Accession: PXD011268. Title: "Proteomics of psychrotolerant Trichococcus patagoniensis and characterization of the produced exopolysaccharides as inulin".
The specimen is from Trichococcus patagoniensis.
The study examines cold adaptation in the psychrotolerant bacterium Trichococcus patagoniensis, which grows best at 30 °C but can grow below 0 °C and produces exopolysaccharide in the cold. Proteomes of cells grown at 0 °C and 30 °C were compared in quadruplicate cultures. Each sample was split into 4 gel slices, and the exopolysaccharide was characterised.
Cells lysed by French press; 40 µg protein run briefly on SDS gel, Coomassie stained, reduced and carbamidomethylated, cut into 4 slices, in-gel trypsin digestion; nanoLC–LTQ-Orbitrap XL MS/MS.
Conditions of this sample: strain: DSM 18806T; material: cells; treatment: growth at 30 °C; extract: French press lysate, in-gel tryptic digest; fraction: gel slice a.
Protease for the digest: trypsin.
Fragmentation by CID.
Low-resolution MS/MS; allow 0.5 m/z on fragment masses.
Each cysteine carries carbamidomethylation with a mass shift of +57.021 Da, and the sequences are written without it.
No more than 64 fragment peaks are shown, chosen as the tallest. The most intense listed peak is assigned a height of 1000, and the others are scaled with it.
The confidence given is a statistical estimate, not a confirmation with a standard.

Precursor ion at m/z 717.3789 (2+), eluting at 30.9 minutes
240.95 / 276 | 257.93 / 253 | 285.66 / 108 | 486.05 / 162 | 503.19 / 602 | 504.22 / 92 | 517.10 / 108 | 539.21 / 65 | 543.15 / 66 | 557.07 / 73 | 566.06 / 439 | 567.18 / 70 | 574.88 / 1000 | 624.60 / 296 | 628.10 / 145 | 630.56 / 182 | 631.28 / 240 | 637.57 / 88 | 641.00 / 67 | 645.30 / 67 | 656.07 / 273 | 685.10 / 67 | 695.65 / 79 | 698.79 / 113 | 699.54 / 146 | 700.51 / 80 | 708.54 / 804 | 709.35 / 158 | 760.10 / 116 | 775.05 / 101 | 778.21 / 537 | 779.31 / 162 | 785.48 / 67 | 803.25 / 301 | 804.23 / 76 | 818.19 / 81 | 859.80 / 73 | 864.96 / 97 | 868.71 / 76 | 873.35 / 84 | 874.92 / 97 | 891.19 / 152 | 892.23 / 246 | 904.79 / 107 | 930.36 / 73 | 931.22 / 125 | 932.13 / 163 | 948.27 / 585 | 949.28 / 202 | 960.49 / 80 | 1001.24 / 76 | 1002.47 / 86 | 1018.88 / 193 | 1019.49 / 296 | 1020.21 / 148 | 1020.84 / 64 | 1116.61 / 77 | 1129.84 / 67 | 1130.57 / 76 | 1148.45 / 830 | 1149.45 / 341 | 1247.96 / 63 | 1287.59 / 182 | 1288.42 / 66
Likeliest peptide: WVEAGLFKPSGDK
Reliability: very strong, 99%
Mods: none | Formula: C67H100N16O19 | Backbone bonds with an ion: 8 of 12 | Source protein: Valine--tRNA ligase (valS, A0A2T5IR62) | Taxon: Trichococcus patagoniensis | Measured neutral mass: 1432.743 Da
Annotated peaks: a2 = 257.93, b4 = 486.05, y5 = 503.19, y5 isotope = 504.22, b5 = 543.15, y11^2+ = 574.88, y6 = 631.28, b6 = 656.07, precursor-H2O^2+ = 708.54, y7 = 778.21, y7 isotope = 779.31, b7 = 803.25, b7 isotope = 804.23, y8-H2O = 873.35, y8 = 891.19, y9-H2O = 930.36, b8 = 931.22, y9 = 948.27, y9 isotope = 949.28, y10-NH3 = 1002.47, y10 = 1019.49, y11-H2O = 1130.57, y11 = 1148.45, y11 isotope = 1149.45, b12 = 1287.59, b12 isotope = 1288.42